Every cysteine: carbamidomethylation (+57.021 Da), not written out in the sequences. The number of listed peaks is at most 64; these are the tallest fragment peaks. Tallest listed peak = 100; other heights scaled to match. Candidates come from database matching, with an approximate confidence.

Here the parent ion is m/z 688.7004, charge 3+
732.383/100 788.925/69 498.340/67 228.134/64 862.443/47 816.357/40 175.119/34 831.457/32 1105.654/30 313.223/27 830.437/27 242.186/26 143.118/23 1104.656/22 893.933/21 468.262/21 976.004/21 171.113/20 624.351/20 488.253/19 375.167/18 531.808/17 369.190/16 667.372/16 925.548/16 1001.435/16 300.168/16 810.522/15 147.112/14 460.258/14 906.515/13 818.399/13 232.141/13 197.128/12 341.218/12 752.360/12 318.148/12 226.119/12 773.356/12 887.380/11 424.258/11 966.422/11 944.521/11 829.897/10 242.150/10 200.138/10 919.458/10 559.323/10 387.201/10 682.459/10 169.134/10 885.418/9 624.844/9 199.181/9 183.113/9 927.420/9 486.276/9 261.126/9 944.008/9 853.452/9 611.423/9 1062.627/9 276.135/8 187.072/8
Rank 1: LGGLM(ox)ISEGQHDQAIPLLR (near certain, 99%)
Formula: C89H150N26O28S | Intensity explained: 56%
Assigned peaks:
- 732.383: y13++
- 788.925: y14++
- 498.340: y4
- 228.134: b3
- 862.443: y15++
- 175.119: y1
- 313.223: a4
- 143.118: a2
- 976.004: y18++
- 171.113: b2
- 624.351: y11++
- 488.253: b5
- 375.167: internal GGLM(ox)
- 531.808: y9++
- 667.372: p-CH4SO+++
- 925.548: y8
- 810.522: y7
- 460.258: a5
- 341.218: b4
- 318.148: internal GLM(ox)
- 424.258: b5-CH4SO
- 200.138: a3
- 682.459: y6
- 261.126: internal LM(ox)
- 944.008: y18-CH4SO++
- 611.423: y5
- 187.072: internal EG

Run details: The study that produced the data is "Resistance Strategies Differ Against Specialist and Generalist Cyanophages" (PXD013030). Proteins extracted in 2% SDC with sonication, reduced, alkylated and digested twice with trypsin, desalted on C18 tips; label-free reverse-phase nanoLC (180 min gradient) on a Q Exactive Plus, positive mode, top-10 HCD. Sample details: organism: Synechococcus; treatment: uninfected. Protein digestion was performed with trypsin. Precursors were fragmented using HCD.